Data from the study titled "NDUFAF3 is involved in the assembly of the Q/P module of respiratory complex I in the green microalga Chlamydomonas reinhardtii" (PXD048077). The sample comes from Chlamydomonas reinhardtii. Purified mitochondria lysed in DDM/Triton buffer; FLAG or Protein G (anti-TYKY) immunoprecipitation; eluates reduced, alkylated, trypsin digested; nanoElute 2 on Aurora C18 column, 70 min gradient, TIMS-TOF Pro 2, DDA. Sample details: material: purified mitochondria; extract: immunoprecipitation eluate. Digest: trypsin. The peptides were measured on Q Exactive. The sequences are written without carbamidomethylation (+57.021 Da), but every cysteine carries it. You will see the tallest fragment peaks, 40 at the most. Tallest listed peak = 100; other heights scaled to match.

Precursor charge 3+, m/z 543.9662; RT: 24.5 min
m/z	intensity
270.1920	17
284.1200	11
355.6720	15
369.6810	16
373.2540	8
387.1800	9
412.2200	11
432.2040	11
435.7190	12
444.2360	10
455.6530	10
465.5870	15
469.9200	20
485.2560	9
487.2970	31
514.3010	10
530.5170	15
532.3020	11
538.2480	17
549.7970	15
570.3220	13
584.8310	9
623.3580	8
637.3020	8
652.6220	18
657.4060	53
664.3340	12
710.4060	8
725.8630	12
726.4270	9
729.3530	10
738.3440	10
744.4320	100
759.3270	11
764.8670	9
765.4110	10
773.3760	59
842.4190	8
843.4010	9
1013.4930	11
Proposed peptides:
1) QATKDAGTISGLNVVR, 0.90
Modified residues: none | Formula: C68H120N22O24 | Calculated monoisotopic mass: 1628.8846 Da | Precursor error: -4.8 ppm | Bond coverage: 5 of 15 | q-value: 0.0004 | Measured neutral mass: 1628.877 Da
Assignments:
284.1200: b3-NH3
373.2540: y3
412.2200: b4-NH3
487.2970: y4
657.4060: y6
726.4270: y7-H2O
744.4320: y7
773.3760: b8
1013.4930: b11-NH3